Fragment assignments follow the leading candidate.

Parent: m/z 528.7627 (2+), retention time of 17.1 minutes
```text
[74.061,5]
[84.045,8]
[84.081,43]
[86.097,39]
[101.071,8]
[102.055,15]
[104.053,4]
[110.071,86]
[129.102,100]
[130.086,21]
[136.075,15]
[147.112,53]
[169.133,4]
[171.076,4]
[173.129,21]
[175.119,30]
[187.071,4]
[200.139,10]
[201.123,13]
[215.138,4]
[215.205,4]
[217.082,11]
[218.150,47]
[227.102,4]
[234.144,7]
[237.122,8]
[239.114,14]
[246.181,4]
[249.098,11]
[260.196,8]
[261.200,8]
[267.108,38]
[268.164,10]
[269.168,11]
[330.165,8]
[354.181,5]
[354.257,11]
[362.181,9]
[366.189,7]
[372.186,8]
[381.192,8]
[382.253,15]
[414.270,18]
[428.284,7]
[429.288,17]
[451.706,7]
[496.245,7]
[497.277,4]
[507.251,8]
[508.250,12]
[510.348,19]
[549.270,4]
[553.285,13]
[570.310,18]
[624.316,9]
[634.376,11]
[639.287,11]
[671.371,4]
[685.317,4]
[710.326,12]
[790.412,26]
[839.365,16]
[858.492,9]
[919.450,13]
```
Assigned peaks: 147.112 -> y1+ +K, 218.150 -> y2+ +A, 549.270 -> y5+ +MAE, 790.412 -> y7+ +LQ, 919.450 -> y8+ +E, 267.108 -> b2+ +HE, 508.250 -> b4+ +LQ, 639.287 -> b5+ +M, 710.326 -> b6+ +A, 839.365 -> b7+ +E, 129.102 -> y1-H2O+, 130.086 -> y1-NH3+, 200.139 -> y2-H2O+, 201.123 -> y2-NH3+, 330.165 -> y3-NH3+, 249.098 -> b2-H2O+, 362.181 -> b3-H2O+, 239.114 -> a2+, 84.045 -> E-H2O immonium, 84.081 -> K-NH3 immonium, 86.097 -> L/I immonium, 101.071 -> Q immonium, 102.055 -> E immonium, 104.053 -> M immonium, 110.071 -> H immonium
First choice: HELQMAEAK [0.99]
Modifications: none | Chemical formula: C44H73N13O15S | Theoretical neutral mass: 1055.5070 Da | Share of listed intensity explained: 63% | Cleavages seen: 7 of 8 | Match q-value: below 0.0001 | Protein match: Alpha-taxilin (100122664, A0A7M7M1W5) | Position in protein: 212-220 | Species: Nasonia vitripennis | Order taken from the database: L3-Q4

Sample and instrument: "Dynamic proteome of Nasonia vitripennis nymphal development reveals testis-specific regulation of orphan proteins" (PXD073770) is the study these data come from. The specimen is from Nasonia vitripennis. The peptides come from proteins digested with trypsin. The instrument was Q Exactive HF.